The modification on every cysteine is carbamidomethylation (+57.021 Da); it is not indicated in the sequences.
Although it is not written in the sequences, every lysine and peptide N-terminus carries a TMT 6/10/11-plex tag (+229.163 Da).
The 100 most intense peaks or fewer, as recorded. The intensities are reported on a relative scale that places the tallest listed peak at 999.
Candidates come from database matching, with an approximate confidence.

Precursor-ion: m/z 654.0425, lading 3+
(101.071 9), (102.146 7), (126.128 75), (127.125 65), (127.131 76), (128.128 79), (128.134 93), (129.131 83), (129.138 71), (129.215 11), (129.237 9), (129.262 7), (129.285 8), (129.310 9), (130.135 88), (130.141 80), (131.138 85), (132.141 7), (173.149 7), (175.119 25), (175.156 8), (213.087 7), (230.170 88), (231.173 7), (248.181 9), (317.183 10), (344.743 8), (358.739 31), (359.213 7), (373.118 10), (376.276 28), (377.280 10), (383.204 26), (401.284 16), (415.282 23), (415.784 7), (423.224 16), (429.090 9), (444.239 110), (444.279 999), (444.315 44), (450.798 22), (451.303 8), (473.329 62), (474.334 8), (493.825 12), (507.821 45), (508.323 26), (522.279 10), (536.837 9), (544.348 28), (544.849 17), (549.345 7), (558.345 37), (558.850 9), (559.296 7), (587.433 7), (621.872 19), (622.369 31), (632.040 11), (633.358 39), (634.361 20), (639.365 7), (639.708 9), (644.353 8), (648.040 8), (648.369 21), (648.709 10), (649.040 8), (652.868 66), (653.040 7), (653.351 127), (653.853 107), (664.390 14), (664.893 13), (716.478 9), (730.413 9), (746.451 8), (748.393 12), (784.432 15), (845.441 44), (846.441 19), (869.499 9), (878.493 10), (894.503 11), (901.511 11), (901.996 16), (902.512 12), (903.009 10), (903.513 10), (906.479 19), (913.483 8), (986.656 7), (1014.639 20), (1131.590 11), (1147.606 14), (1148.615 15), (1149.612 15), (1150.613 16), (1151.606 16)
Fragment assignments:
- 376.276: y1 +K
- 473.329: y2 +P
- 633.358: y3 +C
- 317.183: y3 2+
- 748.393: y4 +D
- 845.441: y5 +P
- 423.224: y5 2+
- 587.433: b1 +K
- 716.478: b2 +E
- 358.739: b2 2+
- 415.282: b3 2+ +L
- 450.798: b4 2+ +A
- 1014.639: b5 +N
- 507.821: b5 2+
- 558.345: b6 2+ +T
- 664.390: b8 2+ +PD
- 549.345: b6-H2O 2+
- 648.040: precursor-H2O 3+
- 648.369: precursor-NH3 3+
- 373.118: internal-PDC
- 230.170: whole tag
- 126.128: reporter
- 127.125: reporter
- 127.131: reporter
- 128.128: reporter
- 128.134: reporter
- 129.131: reporter
- 129.138: reporter
- 130.135: reporter
- 130.141: reporter
- 131.138: reporter
- 132.141: reporter 13C
- 231.173: whole tag 13C
- 377.280: y1 13C
- 415.784: b3 2+ 13C
- 451.303: b4 2+ 13C
- 474.334: y2 13C
- 508.323: b5 2+ 13C
- 558.850: b6 2+ 13C
- 634.361: y3 13C
- 648.709: precursor-NH3 3+ 13C
- 649.040: precursor-NH3 3+ 13C2
- 664.893: b8 2+ 13C
- 846.441: y5 13C
Candidate: KELANTPDCPK [very strong, 99%]
Chemical formula: C77[13C]12H149N18[15N]3O25S
From protein: Phosphatidylinositol transfer protein beta isoform (Pitpnb, P53812)
Protein's organism: Rattus norvegicus

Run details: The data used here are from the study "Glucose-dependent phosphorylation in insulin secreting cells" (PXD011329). The sample is from Rattus norvegicus. Sample details: strain: INS-1E; material: cell lysate; medium: Krebs-Ringer bicarbonate HEPES buffer; multiplexed conditions: high glucose 16.7 mM and low glucose 2.5 mM at 5, 30 and 60 min. Digestion: trypsin. For these measurements the instrument was LTQ Orbitrap Elite.